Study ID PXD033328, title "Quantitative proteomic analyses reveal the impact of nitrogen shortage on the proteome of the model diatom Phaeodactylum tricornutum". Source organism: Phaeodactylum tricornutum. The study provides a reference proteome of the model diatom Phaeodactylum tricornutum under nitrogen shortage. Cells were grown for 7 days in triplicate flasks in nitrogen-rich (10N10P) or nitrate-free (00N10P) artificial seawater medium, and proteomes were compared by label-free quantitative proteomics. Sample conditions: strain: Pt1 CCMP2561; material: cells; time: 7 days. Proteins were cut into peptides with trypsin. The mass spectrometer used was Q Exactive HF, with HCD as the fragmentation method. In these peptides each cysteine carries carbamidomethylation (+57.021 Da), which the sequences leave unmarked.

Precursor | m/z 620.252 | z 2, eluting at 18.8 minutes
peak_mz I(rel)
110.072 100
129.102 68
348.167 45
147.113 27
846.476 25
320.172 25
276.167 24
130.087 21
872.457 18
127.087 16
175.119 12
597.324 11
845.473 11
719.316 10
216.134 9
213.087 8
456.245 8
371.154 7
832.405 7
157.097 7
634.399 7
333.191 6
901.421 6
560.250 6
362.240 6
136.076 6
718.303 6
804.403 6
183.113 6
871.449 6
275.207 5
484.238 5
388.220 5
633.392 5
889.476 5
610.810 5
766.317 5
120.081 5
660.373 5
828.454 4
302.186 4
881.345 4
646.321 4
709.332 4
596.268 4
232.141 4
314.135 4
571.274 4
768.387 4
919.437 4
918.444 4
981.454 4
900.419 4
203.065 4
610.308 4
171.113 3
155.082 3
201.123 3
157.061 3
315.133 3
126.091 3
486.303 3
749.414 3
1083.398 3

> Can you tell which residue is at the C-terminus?
K, that is, lysine.

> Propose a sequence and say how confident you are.
GVSDDGSCEWK
How sure: 99%

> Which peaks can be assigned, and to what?
147.113 y1+, 333.191 y2+, 766.317 y6+, 881.345 y7+, 1083.398 y9+, 157.097 b2+, 130.087 y1-NH3+, 129.102 a2+, 216.134 a3+

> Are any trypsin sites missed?
Zero missed sites.

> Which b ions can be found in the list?
b2.

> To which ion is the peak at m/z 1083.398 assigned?
The ion y9+ accounts for m/z 1083.398: the last 9 residues (SDDGSCEWK), charge 1+.

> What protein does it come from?
Phytase-like domain-containing protein (PHATRDRAFT_42786, B7FPJ1), residues 285 to 295.